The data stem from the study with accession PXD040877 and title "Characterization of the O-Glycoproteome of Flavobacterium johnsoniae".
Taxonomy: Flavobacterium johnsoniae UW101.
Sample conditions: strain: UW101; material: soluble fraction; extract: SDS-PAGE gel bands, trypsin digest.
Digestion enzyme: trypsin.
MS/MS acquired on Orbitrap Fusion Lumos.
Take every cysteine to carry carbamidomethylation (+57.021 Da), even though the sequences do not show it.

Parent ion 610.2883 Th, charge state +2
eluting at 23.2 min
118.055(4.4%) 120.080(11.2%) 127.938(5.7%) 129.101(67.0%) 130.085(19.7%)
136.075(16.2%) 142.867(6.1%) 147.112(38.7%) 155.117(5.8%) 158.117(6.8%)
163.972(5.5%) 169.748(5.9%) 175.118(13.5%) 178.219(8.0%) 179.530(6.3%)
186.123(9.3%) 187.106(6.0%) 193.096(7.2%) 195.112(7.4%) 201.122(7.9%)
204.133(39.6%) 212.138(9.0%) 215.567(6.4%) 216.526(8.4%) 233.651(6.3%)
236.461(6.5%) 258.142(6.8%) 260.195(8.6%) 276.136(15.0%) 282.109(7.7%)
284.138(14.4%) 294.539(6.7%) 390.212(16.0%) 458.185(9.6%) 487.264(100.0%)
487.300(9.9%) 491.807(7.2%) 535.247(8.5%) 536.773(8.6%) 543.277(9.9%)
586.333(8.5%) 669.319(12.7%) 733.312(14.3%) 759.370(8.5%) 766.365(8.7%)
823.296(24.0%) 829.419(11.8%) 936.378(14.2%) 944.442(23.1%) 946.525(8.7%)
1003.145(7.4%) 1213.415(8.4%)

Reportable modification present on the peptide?
Yes, the following: oxidation on M1.

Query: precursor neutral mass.
Mass (neutral) 1218.562 Da, computed as (m/z − 1.00728) × 2.

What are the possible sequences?
M[Oxidation]KDNEVPWGK
Confidence: very strong, 99%
Other contenders: -

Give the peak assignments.
487.264 → y4
129.101 → y1-H2O
204.133 → y2
147.112 → y1
944.442 → y8
130.085 → y1-NH3
390.212 → y3
276.136 → b2
284.138 → internal PW
733.312 → b6
669.319 → b6-CH4SO
829.419 → y7
458.185 → internal DNEV
186.123 → y2-H2O
212.138 → b2-CH4SO
766.365 → b7-CH4SO
536.773 → y9^2
586.333 → y5
187.106 → y2-NH3